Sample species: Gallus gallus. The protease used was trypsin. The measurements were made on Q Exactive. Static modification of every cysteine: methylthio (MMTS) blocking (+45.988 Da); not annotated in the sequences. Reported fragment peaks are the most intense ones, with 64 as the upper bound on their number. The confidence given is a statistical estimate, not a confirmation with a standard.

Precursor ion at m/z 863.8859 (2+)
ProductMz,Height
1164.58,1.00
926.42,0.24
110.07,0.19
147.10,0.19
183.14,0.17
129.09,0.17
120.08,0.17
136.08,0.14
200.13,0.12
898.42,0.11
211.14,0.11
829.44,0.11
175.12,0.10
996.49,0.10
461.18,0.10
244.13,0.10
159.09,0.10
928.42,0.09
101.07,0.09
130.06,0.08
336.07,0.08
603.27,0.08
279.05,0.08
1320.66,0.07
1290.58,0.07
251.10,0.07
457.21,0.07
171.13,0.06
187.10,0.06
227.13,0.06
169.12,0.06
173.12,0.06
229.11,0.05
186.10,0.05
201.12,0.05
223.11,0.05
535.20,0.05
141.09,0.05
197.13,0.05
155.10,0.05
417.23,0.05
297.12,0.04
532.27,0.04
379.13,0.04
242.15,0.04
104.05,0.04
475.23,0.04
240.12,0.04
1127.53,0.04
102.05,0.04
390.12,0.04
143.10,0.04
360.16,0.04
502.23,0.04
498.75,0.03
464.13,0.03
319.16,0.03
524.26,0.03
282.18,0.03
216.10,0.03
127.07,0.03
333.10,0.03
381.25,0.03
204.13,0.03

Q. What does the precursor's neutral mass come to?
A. It comes to 1725.757 Da, via (m/z − 1.00728) × 2.

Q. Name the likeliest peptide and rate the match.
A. CEGAGVPAPVFEWYR
ID confidence: 99%
Alternative assignments: none close

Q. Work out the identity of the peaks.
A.
- F immonium, 120.08
- Y immonium, 136.08
- W immonium, 159.09
- y1, 175.12
- b2, 279.05
- b3, 336.07
- b5, 464.13
- y7²⁺, 498.75
- y3, 524.26
- y7, 996.49
- y9, 1164.58

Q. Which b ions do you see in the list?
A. b2, b3 and b5.

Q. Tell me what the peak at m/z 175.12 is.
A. m/z 175.12 corresponds to y1, i.e. the last residue (R), charge 1+.

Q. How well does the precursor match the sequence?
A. The m/z should be 863.8894 in theory, so the error is -4.1 ppm.